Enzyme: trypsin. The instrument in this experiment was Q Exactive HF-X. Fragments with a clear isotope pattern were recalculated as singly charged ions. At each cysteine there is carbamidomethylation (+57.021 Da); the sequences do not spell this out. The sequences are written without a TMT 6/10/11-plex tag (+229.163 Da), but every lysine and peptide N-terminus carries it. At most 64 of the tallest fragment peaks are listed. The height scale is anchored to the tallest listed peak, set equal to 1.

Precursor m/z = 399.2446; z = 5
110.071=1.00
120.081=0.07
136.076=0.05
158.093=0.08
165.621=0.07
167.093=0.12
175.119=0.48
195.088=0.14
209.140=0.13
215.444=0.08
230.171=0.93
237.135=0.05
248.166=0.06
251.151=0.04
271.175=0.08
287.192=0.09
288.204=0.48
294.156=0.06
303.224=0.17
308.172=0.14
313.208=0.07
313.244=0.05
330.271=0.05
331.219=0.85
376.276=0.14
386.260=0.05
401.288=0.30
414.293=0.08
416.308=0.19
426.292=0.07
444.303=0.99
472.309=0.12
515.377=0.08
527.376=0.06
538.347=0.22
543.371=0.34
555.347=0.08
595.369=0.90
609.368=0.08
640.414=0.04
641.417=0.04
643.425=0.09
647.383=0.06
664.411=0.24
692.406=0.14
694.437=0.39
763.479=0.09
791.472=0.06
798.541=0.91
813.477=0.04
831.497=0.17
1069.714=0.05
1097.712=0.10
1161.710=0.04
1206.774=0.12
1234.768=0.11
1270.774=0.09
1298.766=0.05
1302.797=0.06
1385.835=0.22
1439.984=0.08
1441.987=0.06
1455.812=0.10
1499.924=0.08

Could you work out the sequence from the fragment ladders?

Precursor m/z 399.2446 at 5+ works out to 1991.187 Da neutral mass.

y-ion ladder, read starting at the C-terminus, from H2O plus a proton (19.018):
y1 175.119: +156.101 = R
y2 288.204: +113.085 = L/I
y3 401.288: +113.084 = L/I
y4 538.347: +137.059 = H
y5 595.369: +57.022 = G
y6 694.437: +99.068 = V
y7 831.497: +137.060 = H
y9 1302.797: +471.300 = perhaps K(+229.16) + N (order unknown)
Subtracting the last y ion from MH+: 689.40 = a stretch that the mass alone does not identify

b ladder (N-terminus first), start = proton (1.007):
b1 331.219: +330.212 = T with the terminal +229.16
b2 444.303: +113.084 = L/I
b3 543.371: +99.068 = V
b? 1161.710: +618.339 = a stretch that the mass alone does not identify
b? 1298.766: +137.056 = H

Given the precursor mass, the b ion at 543.371 and the y ion at 1302.797 break bonds that are 147.03 apart: M(+15.99)

Together the steps give TLVM(ox)<gap 471.300>HVGHLLR, with each open stretch written as its mass. Leu and Ile weigh the same, so both are written L.

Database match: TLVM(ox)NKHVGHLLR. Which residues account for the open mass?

471.300: NK(tmt), 471.301 by calculation
Its calculated mass is 1991.187 Da, and the precursor gives 1991.187.

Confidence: 99%
Matched peaks: y1 = 175.119 | y2 = 288.204 | y3 = 401.288 | y4 = 538.347 | y5 = 595.369 | y6 = 694.437 | y7 = 831.497 | y9 = 1302.797 | b1 = 331.219 | b2 = 444.303 | b3 = 543.371 | b6 = 1161.710 | b7 = 1298.766 | y1-NH3 = 158.093 | y2-NH3 = 271.175 | y10-CH4SO = 1385.835 | b2-H2O = 426.292 | b6-CH4SO = 1097.712 | b7-CH4SO = 1234.768 | a1 = 303.224 | a2 = 416.308 | a3 = 515.377 | a7 = 1270.774 | int. GH-CO = 167.093 | int. GH = 195.088 | int. HV-CO = 209.140 | int. HV = 237.135 | int. HL = 251.151 | int. HVG = 294.156 | int. GHL = 308.172 | int. NK = 472.309 | int. NKH = 609.368 | imm H = 110.071 | intact tag = 230.171